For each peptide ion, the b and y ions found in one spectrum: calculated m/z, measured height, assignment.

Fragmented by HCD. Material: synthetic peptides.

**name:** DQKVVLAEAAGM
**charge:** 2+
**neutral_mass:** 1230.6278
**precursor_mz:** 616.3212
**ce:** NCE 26
idx, mass/charge, Relative intensity, ion
1, 150.058, 50, y1
2, 207.080, 91, y2
3, 244.093, 12, b2
4, 278.117, 37, y3
5, 342.208, 1, b6++
6, 349.154, 22, y4
7, 372.188, 7, b3
8, 377.727, 5, b7++
9, 442.248, 60, b8++
10, 471.256, 19, b4
11, 477.766, 100, b9++
12, 478.197, 23, y5
13, 513.285, 23, b10++
14, 541.796, 11, b11++
15, 549.234, 20, y6
16, 558.808, 1, y11++
17, 570.325, 35, b5
18, 662.318, 17, y7
19, 683.409, 28, b6
20, 754.446, 28, b7
21, 761.386, 4, y8
22, 860.455, 1, y9
23, 883.488, 30, b8
24, 954.525, 31, b9
25, 988.550, 5, y10
26, 1025.563, 28, b10
27, 1082.584, 15, b11

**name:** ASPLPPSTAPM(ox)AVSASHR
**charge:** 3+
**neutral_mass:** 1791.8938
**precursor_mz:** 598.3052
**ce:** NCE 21
idx, mass/charge, Relative intensity, ion
1, 159.076, 2, b2
2, 175.119, 1, y1
3, 256.129, 5, b3
4, 369.213, 11, b4
5, 466.266, 1, b5
6, 486.240, 2, y9++
7, 557.279, 1, y5
8, 615.798, 1, y12++
9, 664.325, 6, y13++
10, 712.851, 100, y14++
11, 769.393, 3, y15++
12, 817.920, 8, y16++
13, 822.436, 1, b9

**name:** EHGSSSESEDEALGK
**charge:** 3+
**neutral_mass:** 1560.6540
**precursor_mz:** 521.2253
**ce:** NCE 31
idx, mass/charge, Relative intensity, ion
1, 147.113, 20, y1
2, 159.113, 4, y3++
3, 204.134, 64, y2
4, 267.109, 28, b2
5, 293.117, 8, b6++
6, 316.666, 3, y6++
7, 317.218, 23, y3
8, 324.130, 4, b3
9, 388.255, 24, y4
10, 411.162, 8, b4
11, 424.703, 15, y8++
12, 489.225, 5, y9++
13, 498.194, 12, b5
14, 523.189, 7, b10++
15, 585.226, 24, b6
16, 632.325, 100, y6
17, 714.269, 33, b7
18, 761.368, 38, y7
19, 801.301, 8, b8
20, 848.400, 52, y8

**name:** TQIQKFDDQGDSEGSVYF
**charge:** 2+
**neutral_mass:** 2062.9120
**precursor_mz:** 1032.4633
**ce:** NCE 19
idx, mass/charge, Relative intensity, ion
1, 166.086, 2, y1
2, 230.114, 43, b2
3, 329.150, 100, y2
4, 343.198, 20, b3
5, 428.218, 12, y3
6, 471.256, 20, b4
7, 515.250, 4, y4
8, 572.271, 10, y5
9, 599.351, 12, b5
10, 638.794, 3, b11++
11, 682.310, 4, b12++
12, 701.314, 6, y6
13, 746.420, 14, b6
14, 746.831, 10, b13++
15, 775.342, 13, b14++
16, 788.346, 11, y7
17, 818.858, 34, b15++
18, 861.446, 17, b7
19, 868.392, 55, b16++
20, 917.910, 12, y16++
21, 949.924, 39, b17++
22, 960.395, 12, y9
23, 976.473, 23, b8
24, 1088.453, 9, y10
25, 1104.532, 23, b9
26, 1161.553, 5, b10
27, 1203.480, 7, y11
28, 1276.580, 18, b11
29, 1363.612, 8, b12
30, 1465.575, 5, y13
31, 1492.655, 17, b13
32, 1549.677, 6, b14
33, 1593.670, 8, y14
34, 1636.708, 12, b15
35, 1721.729, 5, y15
36, 1735.777, 25, b16
37, 1834.813, 4, y16

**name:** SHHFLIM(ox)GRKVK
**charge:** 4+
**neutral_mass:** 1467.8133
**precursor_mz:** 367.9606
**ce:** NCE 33
idx, mass/charge, Relative intensity, ion
1, 147.113, 45, y1
2, 181.582, 14, b3++
3, 225.098, 66, b2
4, 246.181, 15, y2
5, 255.116, 5, b4++
6, 294.203, 4, y5++
7, 311.658, 9, b5++
8, 362.157, 100, b3
9, 367.721, 16, y6++
10, 374.276, 1, y3
11, 415.581, 4, y10+++
12, 424.263, 35, y7++
13, 461.268, 2, y11+++
14, 480.805, 10, y8++
15, 509.226, 42, b4
16, 554.339, 4, y9++
17, 587.399, 19, y5
18, 622.310, 16, b5
19, 622.868, 3, y10++
20, 734.434, 14, y6
21, 847.518, 3, y7

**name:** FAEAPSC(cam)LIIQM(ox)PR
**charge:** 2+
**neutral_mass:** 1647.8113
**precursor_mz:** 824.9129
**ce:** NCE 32
idx, mass/charge, Relative intensity, ion
1, 175.119, 2, y1
2, 219.113, 100, b2
3, 272.172, 20, y2
4, 348.155, 76, b3
5, 419.193, 32, b4
6, 419.207, 32, y3
7, 516.245, 2, b5
8, 523.778, 2, y8++
9, 547.266, 32, y4
10, 567.294, 1, y9++
11, 603.277, 1, b6
12, 615.820, 36, y10++
13, 651.339, 11, y11++
14, 660.350, 58, y5
15, 763.308, 1, b7
16, 773.434, 41, y6
17, 876.392, 2, b8
18, 886.518, 20, y7
19, 989.476, 1, b9
20, 1046.549, 14, y8
21, 1133.581, 20, y9
22, 1230.619, 91, b11
23, 1230.633, 91, y10
24, 1301.670, 10, y11
25, 1430.713, 4, y12

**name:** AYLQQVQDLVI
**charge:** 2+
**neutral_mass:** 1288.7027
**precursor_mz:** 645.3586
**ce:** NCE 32
idx, mass/charge, Relative intensity, ion
1, 132.102, 44, y1
2, 231.170, 35, y2
3, 235.108, 37, b2
4, 348.192, 23, b3
5, 476.250, 20, b4
6, 604.309, 35, b5
7, 703.377, 56, b6
8, 831.436, 12, b7
9, 946.463, 100, b8
10, 1059.547, 22, b9

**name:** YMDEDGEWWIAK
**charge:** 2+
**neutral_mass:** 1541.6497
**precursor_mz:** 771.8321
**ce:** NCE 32
idx, mass/charge, Relative intensity, ion
1, 147.113, 35, y1
2, 218.150, 64, y2
3, 295.111, 39, b2
4, 331.234, 42, y3
5, 410.138, 36, b3
6, 517.313, 52, y4
7, 539.181, 4, b4
8, 567.267, 2, y9++
9, 654.208, 3, b5
10, 703.393, 36, y5
11, 832.435, 8, y6
12, 840.272, 3, b7
13, 889.457, 39, y7
14, 1004.484, 43, y8
15, 1026.351, 4, b8
16, 1133.526, 26, y9
17, 1248.553, 100, y10
18, 1379.594, 19, y11

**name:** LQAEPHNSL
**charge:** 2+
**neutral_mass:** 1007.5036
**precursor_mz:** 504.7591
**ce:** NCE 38
idx, mass/charge, Relative intensity, ion
1, 110.071, 11, H immonium
2, 132.102, 5, y1
3, 219.134, 6, y2
4, 242.150, 43, b2
5, 313.187, 8, b3
6, 333.177, 5, y3
7, 439.212, 6, b8++
8, 470.236, 38, y4
9, 567.289, 100, y5
10, 696.331, 3, y6
11, 767.368, 13, y7
12, 877.416, 5, b8
13, 895.427, 2, y8

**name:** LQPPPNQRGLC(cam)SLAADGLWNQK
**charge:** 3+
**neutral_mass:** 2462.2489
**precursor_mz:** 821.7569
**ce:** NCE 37
idx, mass/charge, Relative intensity, ion
1, 147.113, 48, y1
2, 195.111, 33, y3++
3, 242.150, 100, b2
4, 275.171, 32, y2
5, 389.214, 84, y3
6, 575.294, 59, y4
7, 745.399, 65, y6
8, 860.426, 30, y7
9, 931.463, 21, y8
10, 1002.500, 22, y9
11, 1014.508, 39, y18++
12, 1063.034, 36, y19++
13, 1111.560, 16, y20++

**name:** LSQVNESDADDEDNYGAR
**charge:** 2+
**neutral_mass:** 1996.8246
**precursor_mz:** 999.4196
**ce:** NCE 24
idx, mass/charge, Relative intensity, ion
1, 303.178, 25, y3
2, 329.182, 52, b3
3, 428.250, 41, b4
4, 542.293, 31, b5
5, 785.798, 30, y14++
6, 873.395, 24, b8
7, 899.362, 24, y16++
8, 939.380, 27, y8
9, 1054.407, 75, y9
10, 1125.444, 49, y10
11, 1240.471, 49, y11
12, 1327.503, 83, y12
13, 1570.589, 100, y14
14, 1669.657, 60, y15

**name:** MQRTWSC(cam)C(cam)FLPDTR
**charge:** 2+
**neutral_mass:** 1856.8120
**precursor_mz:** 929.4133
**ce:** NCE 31
idx, mass/charge, Relative intensity, ion
1, 175.119, 7, y1
2, 260.106, 2, b2
3, 276.167, 100, y2
4, 416.207, 4, b3
5, 488.246, 11, y4
6, 601.330, 3, y5
7, 790.366, 2, b6
8, 799.864, 2, y12++
9, 908.429, 5, y7
10, 1068.460, 3, y8
11, 1155.492, 7, y9
12, 1257.496, 3, b9
13, 1341.571, 4, y10
14, 1370.580, 9, b10
15, 1442.619, 6, y11
16, 1582.660, 61, b12
17, 1683.708, 1, b13